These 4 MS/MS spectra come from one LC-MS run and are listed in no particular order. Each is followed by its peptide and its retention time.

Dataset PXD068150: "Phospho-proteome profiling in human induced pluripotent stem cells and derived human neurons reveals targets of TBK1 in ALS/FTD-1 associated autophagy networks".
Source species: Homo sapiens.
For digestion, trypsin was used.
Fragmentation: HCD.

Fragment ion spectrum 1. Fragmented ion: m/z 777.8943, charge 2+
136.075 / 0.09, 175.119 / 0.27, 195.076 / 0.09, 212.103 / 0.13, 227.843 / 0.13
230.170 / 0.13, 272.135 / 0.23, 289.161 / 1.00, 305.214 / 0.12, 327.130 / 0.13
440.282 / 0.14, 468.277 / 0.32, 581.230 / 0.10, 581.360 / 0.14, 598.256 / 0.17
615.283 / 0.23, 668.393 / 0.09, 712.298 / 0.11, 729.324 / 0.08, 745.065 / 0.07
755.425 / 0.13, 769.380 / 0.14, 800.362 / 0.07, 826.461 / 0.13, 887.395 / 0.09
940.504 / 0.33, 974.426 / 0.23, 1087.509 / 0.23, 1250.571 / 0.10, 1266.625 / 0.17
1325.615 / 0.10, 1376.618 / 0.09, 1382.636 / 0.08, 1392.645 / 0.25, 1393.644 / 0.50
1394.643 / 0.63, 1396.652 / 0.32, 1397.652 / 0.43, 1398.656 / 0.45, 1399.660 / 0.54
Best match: (tmtpro)-YLSSANPNDNR
Chance of being right: 0.99
Assignments:
m/z 175.12: y1
m/z 289.16: y2
m/z 615.28: y5
m/z 729.32: y6
m/z 800.36: y7
m/z 887.40: y8
m/z 974.43: y9
m/z 1087.51: y10
m/z 468.28: b1
m/z 581.36: b2
m/z 668.39: b3
m/z 755.43: b4
m/z 826.46: b5
m/z 940.50: b6
m/z 1266.63: b9
m/z 272.14: y2-NH3
m/z 598.26: y5-NH3
m/z 712.30: y6-NH3
m/z 440.28: a1
m/z 769.38: precursor-NH3^2
m/z 212.10: internal-NP
m/z 327.13: internal-PND
m/z 136.08: imm Y
m/z 305.21: whole tag
Elution time: 100.9 minutes

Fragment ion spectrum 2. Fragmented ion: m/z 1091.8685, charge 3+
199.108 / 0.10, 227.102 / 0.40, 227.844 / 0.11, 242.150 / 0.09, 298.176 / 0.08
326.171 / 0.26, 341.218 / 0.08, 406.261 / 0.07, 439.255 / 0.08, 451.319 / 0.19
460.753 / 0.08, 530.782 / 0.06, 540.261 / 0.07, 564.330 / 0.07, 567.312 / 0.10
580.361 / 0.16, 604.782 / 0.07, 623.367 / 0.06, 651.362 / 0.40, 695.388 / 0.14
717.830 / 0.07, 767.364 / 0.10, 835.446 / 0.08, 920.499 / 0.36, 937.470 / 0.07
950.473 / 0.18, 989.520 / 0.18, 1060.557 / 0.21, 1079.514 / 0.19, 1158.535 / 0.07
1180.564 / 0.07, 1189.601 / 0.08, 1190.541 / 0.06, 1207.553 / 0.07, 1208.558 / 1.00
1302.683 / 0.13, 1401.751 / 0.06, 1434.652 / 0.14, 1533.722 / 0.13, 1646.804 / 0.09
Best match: (tmtpro)-TTGSPSDEEPEVLQVLEAS(ph)PQDEK(tmtpro)
Chance of being right: 0.99
Assignments:
m/z 451.32: y1
m/z 580.36: y2
m/z 695.39: y3
m/z 920.50: y5
m/z 460.75: y5^2
m/z 1158.54: y7
m/z 406.26: b1
m/z 564.33: b3
m/z 651.36: b4
m/z 835.45: b6
m/z 950.47: b7
m/z 1079.51: b8
m/z 1208.56: b9
m/z 1434.65: b11
m/z 1533.72: b12
m/z 1646.80: b13
m/z 989.52: y6-H3PO4
m/z 1060.56: y7-H3PO4
m/z 530.78: y7-H3PO4^2
m/z 1189.60: y8-H3PO4
m/z 1302.68: y9-H3PO4
m/z 1401.75: y10-H3PO4
m/z 1190.54: b9-H2O
m/z 623.37: a4
m/z 1180.56: a9
m/z 199.11: internal-EP-CO
m/z 227.10: internal-EP
m/z 242.15: internal-LQ
m/z 326.17: internal-PEV
m/z 341.22: internal-VLQ
m/z 439.26: internal-PEVL
m/z 567.31: internal-PEVLQ
Elution time: 198.5 minutes

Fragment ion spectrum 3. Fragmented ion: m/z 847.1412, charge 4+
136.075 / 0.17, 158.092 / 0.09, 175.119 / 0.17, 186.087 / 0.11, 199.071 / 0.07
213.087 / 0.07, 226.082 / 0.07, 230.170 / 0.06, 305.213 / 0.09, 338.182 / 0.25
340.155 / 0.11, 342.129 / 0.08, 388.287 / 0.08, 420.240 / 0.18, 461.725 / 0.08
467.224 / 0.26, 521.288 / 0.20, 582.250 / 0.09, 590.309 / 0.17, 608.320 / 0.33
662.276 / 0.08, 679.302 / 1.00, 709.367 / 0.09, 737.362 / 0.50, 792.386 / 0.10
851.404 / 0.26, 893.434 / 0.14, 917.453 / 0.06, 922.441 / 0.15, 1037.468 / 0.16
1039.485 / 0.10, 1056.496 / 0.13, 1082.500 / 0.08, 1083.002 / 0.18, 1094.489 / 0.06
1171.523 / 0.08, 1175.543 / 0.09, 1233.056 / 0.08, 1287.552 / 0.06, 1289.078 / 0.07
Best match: (tmtpro)-DTSENADGQSDENK(tmtpro)DDYTIPDEYR
Chance of being right: 0.99
Assignments:
m/z 175.12: y1
m/z 338.18: y2
m/z 467.22: y3
m/z 582.25: y4
m/z 679.30: y5
m/z 340.16: y5^2
m/z 792.39: y6
m/z 893.43: y7
m/z 1056.50: y8
m/z 1171.52: y9
m/z 1082.50: y15^2
m/z 420.24: b1
m/z 521.29: b2
m/z 608.32: b3
m/z 737.36: b4
m/z 851.40: b5
m/z 922.44: b6
m/z 1037.47: b7
m/z 1094.49: b8
m/z 158.09: y1-NH3
m/z 662.28: y5-NH3
m/z 590.31: b3-H2O
m/z 1289.08: b18-NH3^2
m/z 709.37: a4
m/z 186.09: internal-NA
m/z 213.09: internal-PD
m/z 342.13: internal-PDE
m/z 136.08: imm Y
m/z 305.21: whole tag
m/z 1083.00: y15^2+i
Elution time: 130.0 minutes

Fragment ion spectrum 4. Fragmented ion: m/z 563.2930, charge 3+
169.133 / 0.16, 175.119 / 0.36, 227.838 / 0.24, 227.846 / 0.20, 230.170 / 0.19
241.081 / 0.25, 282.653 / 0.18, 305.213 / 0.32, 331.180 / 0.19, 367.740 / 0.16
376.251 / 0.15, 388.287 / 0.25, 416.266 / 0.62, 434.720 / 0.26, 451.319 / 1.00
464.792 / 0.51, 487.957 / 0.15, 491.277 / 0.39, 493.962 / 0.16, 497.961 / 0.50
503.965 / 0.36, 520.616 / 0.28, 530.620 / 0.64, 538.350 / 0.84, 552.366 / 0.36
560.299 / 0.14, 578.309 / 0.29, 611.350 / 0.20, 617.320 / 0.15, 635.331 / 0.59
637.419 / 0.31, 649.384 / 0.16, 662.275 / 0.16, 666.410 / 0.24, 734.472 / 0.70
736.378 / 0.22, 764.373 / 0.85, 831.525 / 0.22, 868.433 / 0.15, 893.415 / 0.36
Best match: (tmtpro)-ADSGEEENTK(tmtpro)
Chance of being right: 0.99
Assignments:
m/z 451.32: y1
m/z 552.37: y2
m/z 666.41: y3
m/z 376.25: b1
m/z 491.28: b2
m/z 578.31: b3
m/z 635.33: b4
m/z 764.37: b5
m/z 893.42: b6
m/z 649.38: y3-NH3
m/z 560.30: b3-H2O
m/z 617.32: b4-H2O
m/z 736.38: a5
m/z 305.21: whole tag
Elution time: 85.5 minutes